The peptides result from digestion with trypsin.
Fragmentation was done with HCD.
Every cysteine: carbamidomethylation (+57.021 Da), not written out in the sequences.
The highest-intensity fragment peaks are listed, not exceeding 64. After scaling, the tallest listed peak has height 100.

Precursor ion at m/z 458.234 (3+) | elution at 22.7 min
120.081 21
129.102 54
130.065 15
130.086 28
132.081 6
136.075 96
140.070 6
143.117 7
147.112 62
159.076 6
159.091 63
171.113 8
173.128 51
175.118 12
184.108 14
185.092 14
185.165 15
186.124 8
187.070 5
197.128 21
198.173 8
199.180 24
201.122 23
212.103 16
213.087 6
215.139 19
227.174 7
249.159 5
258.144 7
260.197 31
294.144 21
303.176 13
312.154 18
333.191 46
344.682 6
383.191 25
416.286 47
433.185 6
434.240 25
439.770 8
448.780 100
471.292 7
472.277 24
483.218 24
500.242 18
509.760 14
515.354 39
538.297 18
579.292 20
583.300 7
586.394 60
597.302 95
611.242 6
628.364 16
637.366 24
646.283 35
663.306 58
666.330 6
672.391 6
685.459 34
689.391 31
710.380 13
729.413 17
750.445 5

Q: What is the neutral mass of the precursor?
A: It is 1371.680 Da, since (m/z − 1.00728) × 3 gives that value.

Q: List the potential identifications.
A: KQENYIYTWK [almost certain, 98%]

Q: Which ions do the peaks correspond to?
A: 147.11 (y1 +K), 333.19 (y2 +W), 434.24 (y3 +T), 597.30 (y4 +Y), 710.38 (y5 +I), 500.24 (b4), 663.31 (b5 +Y), 129.10 (y1-H2O), 130.09 (y1-NH3), 579.29 (y4-H2O), 120.08 (b2-H2O++), 185.09 (b3-NH3++), 483.22 (b4-NH3), 646.28 (b5-NH3), 136.08 (immonium Y), 159.09 (immonium W)